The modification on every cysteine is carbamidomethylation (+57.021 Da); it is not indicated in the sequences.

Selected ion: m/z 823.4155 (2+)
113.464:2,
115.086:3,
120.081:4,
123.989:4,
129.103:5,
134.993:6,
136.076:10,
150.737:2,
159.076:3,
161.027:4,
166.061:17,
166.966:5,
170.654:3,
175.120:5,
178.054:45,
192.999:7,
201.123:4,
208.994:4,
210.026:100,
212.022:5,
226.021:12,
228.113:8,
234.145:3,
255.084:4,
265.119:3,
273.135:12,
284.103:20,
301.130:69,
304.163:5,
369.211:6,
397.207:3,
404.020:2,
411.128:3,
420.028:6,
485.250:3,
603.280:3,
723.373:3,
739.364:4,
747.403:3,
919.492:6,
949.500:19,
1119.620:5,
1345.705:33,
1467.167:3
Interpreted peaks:
234.15  y2
739.36  y6
949.50  y8
1345.71  y12
301.13  b2
129.10  y1-H2O
273.14  a2
397.21  int PEGL
603.28  int PLYND
136.08  Imm-Y
Best hit: YHPEGLPLYNDLSK, 0.90
Chemical formula: C76H112N18O23
Calculated monoisotopic mass: 1644.8148 Da
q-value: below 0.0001
Protein: 50s ribosomal protein L13-like protein (LtaPh_3436000, A0A640KTI1)
Protein positions: 21-34
Precursor neutral mass: 1644.816 Da

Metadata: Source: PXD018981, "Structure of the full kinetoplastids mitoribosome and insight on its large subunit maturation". The study covers Leishmania tarentolae and Trypanosoma cruzi cruzi. Cleaved with trypsin. Acquisition instrument: Q Exactive.